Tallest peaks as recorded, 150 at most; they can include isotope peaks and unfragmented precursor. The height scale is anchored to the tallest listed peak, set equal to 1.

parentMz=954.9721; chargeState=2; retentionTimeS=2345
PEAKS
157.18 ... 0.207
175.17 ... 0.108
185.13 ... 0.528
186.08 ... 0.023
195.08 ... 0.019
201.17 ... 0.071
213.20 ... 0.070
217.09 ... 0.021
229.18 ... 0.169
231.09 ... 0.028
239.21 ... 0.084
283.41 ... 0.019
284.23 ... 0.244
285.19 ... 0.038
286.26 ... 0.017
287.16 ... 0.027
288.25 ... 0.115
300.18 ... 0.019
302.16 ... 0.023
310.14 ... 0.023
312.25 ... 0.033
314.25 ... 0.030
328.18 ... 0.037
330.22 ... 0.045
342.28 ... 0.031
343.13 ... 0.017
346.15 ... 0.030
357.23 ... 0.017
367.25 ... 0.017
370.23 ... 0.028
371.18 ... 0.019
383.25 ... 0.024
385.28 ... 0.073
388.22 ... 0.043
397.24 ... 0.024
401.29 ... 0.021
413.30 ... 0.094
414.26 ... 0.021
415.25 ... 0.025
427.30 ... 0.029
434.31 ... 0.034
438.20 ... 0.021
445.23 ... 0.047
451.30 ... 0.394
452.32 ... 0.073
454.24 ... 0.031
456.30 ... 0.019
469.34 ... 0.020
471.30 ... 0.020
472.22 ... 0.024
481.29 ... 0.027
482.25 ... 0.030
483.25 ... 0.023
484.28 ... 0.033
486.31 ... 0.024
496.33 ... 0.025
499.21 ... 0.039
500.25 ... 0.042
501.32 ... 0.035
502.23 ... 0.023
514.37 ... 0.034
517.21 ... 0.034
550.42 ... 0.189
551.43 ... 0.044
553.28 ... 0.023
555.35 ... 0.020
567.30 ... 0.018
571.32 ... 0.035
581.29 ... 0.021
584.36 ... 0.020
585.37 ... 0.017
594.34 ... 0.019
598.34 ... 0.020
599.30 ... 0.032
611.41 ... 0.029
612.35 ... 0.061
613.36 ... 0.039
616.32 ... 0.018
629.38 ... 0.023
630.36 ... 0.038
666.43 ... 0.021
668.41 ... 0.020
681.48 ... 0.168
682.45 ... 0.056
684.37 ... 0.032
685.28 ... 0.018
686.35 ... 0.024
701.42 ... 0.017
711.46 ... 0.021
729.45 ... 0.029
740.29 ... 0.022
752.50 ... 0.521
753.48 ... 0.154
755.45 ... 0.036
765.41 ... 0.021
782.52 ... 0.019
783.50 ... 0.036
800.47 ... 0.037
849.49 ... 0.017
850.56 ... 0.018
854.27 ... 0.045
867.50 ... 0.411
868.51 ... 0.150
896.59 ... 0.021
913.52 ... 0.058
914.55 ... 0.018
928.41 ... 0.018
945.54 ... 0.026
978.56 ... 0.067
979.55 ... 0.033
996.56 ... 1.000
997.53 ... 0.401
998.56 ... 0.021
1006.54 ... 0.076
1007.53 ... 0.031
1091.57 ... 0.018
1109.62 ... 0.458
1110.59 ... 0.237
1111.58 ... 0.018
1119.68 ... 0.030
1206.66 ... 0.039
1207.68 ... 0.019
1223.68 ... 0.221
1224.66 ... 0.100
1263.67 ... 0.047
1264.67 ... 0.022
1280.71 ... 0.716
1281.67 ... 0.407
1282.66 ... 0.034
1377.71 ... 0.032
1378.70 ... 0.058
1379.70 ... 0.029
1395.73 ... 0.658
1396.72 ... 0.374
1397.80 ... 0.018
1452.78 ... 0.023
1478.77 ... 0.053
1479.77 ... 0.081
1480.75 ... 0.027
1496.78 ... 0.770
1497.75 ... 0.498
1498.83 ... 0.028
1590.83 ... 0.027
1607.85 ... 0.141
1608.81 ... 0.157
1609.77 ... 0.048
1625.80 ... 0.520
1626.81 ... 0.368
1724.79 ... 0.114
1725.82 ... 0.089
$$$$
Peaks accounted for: 175.17: y1 +R; 288.25: y2 +L; 451.30: y3 +Y; 550.42: y4 +V; 681.48: y5 +M; 752.50: y6 +A; 867.50: y7 +D; 996.56: y8 +E; 1109.62: y9 +I; 555.35: y9^2+; 1223.68: y10 +N; 1280.71: y11 +G; 1395.73: y12 +D; 1496.78: y13 +T; 1625.80: y14 +E; 1724.79: y15 +V; 185.13: b2 +AL; 284.23: b3 +V; 413.30: b4 +E; 514.37: b5 +T; 629.38: b6 +D; 686.35: b7 +G; 800.47: b8 +N; 913.52: b9 +I; 434.31: y3-17; 978.56: y8-18; 1206.66: y10-17; 1263.67: y11-17; 1377.71: y12-18; 1378.70: y12-17; 1478.77: y13-18; 1479.77: y13-17; 1607.85: y14-18; 1608.81: y14-17; 496.33: b5-18; 611.41: b6-18; 668.41: b7-18; 783.50: b8-17; 896.59: b9-17; 385.28: a4; 486.31: a5; 157.18: a2 or y1-18; 414.26: b4 isotope; 452.32: y3 isotope; 551.43: y4 isotope; 682.45: y5 isotope; 753.48: y6 isotope; 868.51: y7 isotope; 914.55: b9 isotope; 997.53: y8 isotope; 1110.59: y9 isotope; 1207.68: y10-17 isotope; 1224.66: y10 isotope; 1264.67: y11-17 isotope; 1281.67: y11 isotope; 1379.70: y12-17 isotope; 1396.72: y12 isotope; 1480.75: y13-17 isotope; 1497.75: y13 isotope; 1609.77: y14-17 isotope; 1626.81: y14 isotope; 1725.82: y15 isotope
Matches:
- ALVETDGNIEDAMVYLR - 0.99
PTMs: none
Theoretical neutral mass: 1907.9299 Da
Mass error: -0.1 ppm
Bond coverage: 15 of 16
Measured neutral mass: 1907.930 Da
Residues whose order the peaks leave open: A1-L2

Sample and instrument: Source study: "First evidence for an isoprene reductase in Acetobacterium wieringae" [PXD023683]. An anaerobic enrichment culture dominated by Acetobacterium wieringae (with a minor Comamonas sp.) was grown on H2/bicarbonate with or without isoprene to find proteins involved in isoprene reduction to methylbutene. Label-free comparative metaproteomics of replicate cultures from both conditions was combined with metagenome-assembled genomes. Enzymatic digestion was performed using trypsin. MS2 spectra: HCD, acquired on Orbitrap Fusion Lumos. Fragments were measured at unit resolution, so match them within 0.5 m/z.